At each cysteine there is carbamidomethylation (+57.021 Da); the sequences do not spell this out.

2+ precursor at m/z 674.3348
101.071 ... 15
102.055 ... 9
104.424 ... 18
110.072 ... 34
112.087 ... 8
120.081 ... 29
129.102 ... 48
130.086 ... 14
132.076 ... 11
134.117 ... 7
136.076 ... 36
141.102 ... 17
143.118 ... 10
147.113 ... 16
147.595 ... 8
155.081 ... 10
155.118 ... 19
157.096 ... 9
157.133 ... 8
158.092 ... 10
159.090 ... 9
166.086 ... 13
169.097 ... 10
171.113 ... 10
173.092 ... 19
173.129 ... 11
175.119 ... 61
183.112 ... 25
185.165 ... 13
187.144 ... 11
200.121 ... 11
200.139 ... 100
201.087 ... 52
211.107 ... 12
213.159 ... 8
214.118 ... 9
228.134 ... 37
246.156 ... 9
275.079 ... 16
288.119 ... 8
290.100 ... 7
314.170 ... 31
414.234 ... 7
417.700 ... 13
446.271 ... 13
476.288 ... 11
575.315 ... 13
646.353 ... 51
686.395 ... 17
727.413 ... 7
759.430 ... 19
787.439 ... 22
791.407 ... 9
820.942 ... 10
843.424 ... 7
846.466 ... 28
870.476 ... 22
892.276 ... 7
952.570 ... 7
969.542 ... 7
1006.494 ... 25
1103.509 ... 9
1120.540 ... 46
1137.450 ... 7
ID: NINCSIAESIAR (99%)
Mods: only the fixed ones | Molecular formula: C54H94N18O20S | Precursor error: -4.6 ppm | Intensity explained: 42% | Backbone bonds with an ion: 9 of 11 | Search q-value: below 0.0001 | Organism: Bordetella bronchiseptica | Neutral mass: 1346.655 Da
Peak identities:
101.071 ... 15 = ?
102.055 ... 9 = immonium E
104.424 ... 18 = ?
110.072 ... 34 = ?
112.087 ... 8 = immonium R-NH3
120.081 ... 29 = ?
129.102 ... 48 = ?
130.086 ... 14 = ?
132.076 ... 11 = ?
134.117 ... 7 = ?
136.076 ... 36 = ?
141.102 ... 17 = ?
143.118 ... 10 = ?
147.113 ... 16 = ?
147.595 ... 8 = ?
155.081 ... 10 = ?
155.118 ... 19 = ?
157.096 ... 9 = ?
157.133 ... 8 = ?
158.092 ... 10 = y1-NH3
159.090 ... 9 = ?
166.086 ... 13 = ?
169.097 ... 10 = ?
171.113 ... 10 = ?
173.092 ... 19 = ?
173.129 ... 11 = ?
175.119 ... 61 = y1
183.112 ... 25 = ?
185.165 ... 13 = ?
187.144 ... 11 = ?
200.121 ... 11 = ?
200.139 ... 100 = a2
201.087 ... 52 = ?
211.107 ... 12 = b2-NH3
213.159 ... 8 = ?
214.118 ... 9 = ?
228.134 ... 37 = b2
246.156 ... 9 = y2
275.079 ... 16 = ?
288.119 ... 8 = int. AES
290.100 ... 7 = ?
314.170 ... 31 = int. IAE
414.234 ... 7 = ?
417.700 ... 13 = ?
446.271 ... 13 = y4
476.288 ... 11 = ?
575.315 ... 13 = y5
646.353 ... 51 = y6
686.395 ... 17 = ?
727.413 ... 7 = ?
759.430 ... 19 = y7
787.439 ... 22 = ?
791.407 ... 9 = ?
820.942 ... 10 = ?
843.424 ... 7 = ?
846.466 ... 28 = y8
870.476 ... 22 = ?
892.276 ... 7 = ?
952.570 ... 7 = ?
969.542 ... 7 = ?
1006.494 ... 25 = y9
1103.509 ... 9 = y10-NH3
1120.540 ... 46 = y10
1137.450 ... 7 = ?

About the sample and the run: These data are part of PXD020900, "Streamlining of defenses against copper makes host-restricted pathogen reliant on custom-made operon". Species sampled: Bordetella bronchiseptica. Experimental condition: material: cells; medium: Stainer-Scholte medium. The sample was digested using trypsin. Acquisition instrument: Q Exactive.